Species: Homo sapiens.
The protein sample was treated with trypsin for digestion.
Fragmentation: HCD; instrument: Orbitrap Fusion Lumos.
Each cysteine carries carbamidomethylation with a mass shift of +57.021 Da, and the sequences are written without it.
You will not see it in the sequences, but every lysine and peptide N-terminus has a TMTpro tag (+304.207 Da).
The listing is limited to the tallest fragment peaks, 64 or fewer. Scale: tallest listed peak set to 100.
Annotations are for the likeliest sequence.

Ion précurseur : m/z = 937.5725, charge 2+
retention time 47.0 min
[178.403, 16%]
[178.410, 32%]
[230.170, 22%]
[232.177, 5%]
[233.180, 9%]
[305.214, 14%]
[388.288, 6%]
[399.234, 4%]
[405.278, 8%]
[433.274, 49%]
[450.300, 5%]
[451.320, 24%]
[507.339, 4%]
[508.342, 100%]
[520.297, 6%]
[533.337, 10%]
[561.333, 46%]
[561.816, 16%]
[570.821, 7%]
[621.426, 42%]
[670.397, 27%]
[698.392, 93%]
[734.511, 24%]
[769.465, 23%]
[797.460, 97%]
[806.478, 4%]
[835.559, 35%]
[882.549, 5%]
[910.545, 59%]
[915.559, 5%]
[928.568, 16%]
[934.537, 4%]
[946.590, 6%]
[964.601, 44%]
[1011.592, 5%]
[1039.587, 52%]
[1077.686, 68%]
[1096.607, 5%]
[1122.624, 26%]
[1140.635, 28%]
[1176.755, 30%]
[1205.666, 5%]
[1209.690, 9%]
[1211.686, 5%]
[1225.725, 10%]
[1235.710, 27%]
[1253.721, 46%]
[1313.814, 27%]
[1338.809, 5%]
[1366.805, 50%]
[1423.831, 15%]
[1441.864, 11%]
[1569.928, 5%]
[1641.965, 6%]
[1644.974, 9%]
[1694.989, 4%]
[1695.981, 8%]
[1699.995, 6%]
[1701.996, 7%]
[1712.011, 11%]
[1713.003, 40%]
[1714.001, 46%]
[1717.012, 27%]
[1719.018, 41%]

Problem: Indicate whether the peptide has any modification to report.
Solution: Negative.

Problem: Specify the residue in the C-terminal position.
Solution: Lysine (K).

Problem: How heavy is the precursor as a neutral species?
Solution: 1873.130 Da [(m/z − 1.00728) × 2].

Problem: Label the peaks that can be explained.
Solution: [(451.320, "y1 +K"), (508.342, "y2 +G"), (621.426, "y3 +I"), (734.511, "y4 +L"), (835.559, "y5 +T"), (964.601, "y6 +E"), (1077.686, "y7 +I"), (1176.755, "y8 +V"), (1313.814, "y9 +H"), (1441.864, "y10 +Q"), (433.274, "b1 +Q"), (561.333, "b2 +Q"), (698.392, "b3 +H"), (797.460, "b4 +V"), (910.545, "b5 +I"), (1039.587, "b6 +E"), (520.297, "b6++"), (1140.635, "b7 +T"), (570.821, "b7++"), (1253.721, "b8 +L"), (1366.805, "b9 +I"), (1423.831, "b10 +G"), (946.590, "y6-H2O"), (1122.624, "b7-H2O"), (561.816, "b7-H2O++"), (1235.710, "b8-H2O"), (405.278, "a1"), (533.337, "a2"), (670.397, "a3"), (769.465, "a4"), (882.549, "a5"), (1011.592, "a6"), (1225.725, "a8"), (1338.809, "a9"), (928.568, "precursor-H2O++"), (305.214, "intact tag")]

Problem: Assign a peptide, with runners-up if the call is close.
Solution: QQHVIETLIGK
Confidence: very high
Competing matches: none found

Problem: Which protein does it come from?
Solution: T-complex protein 1 subunit epsilon (CCT5, P48643), residues 503 to 513.

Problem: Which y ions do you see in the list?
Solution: y1, y2, y3, y4, y5, y6, y7, y8, y9 and y10.

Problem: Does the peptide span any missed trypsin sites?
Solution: Zero missed sites.